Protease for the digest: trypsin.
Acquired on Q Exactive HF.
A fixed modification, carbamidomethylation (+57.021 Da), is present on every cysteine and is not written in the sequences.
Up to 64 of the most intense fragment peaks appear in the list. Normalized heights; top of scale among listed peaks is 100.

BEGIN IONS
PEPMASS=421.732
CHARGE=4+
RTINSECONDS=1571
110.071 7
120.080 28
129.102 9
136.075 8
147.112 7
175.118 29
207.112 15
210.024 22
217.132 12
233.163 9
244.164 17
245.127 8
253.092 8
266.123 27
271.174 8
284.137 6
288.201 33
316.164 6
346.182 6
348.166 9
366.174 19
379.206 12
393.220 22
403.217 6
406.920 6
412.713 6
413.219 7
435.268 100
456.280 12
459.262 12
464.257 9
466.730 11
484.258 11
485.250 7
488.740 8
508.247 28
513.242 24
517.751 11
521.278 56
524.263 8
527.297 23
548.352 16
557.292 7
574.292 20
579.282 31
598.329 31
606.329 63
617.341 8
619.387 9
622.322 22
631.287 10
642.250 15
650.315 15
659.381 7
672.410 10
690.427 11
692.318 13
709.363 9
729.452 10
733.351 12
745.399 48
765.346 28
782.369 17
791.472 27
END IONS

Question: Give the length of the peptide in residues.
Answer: Its length is 16 residues.

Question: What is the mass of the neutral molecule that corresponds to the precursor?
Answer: M = (m/z − 1.00728) × 4 = 1682.899 Da.

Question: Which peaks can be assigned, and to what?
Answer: 175.118: y(1) +R | 288.201: y(2) +L | 435.268: y(3) +F | 548.352: y(4) +L | 619.387: y(5) +A | 690.427: y(6) +A | 791.472: y(7) +T | 266.123: b(3) +AGH | 379.206: b(4) +I | 508.247: b(5) +E | 579.282: b(6) +A | 650.315: b(7) +A | 765.346: b(8) +D | 271.174: y(2)-NH3 | 488.740: b(10)-H2O^2+ | 524.263: b(11)-H2O^2+ | 622.322: a(7) | 110.071: Imm-H | 120.080: Imm-F

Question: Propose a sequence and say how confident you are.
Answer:
1. AGHIEAADKTAALFLR: 0.99

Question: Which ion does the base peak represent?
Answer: Ion: y(3). m/z: 435.268. Corresponds to the last 3 residues (FLR), charge 1+.

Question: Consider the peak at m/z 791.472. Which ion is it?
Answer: The ion y(7) gives the peak at m/z 791.472; it corresponds to the last 7 residues (TAALFLR), charge 1+.

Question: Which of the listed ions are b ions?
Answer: b3, b4, b5, b6, b7 and b8.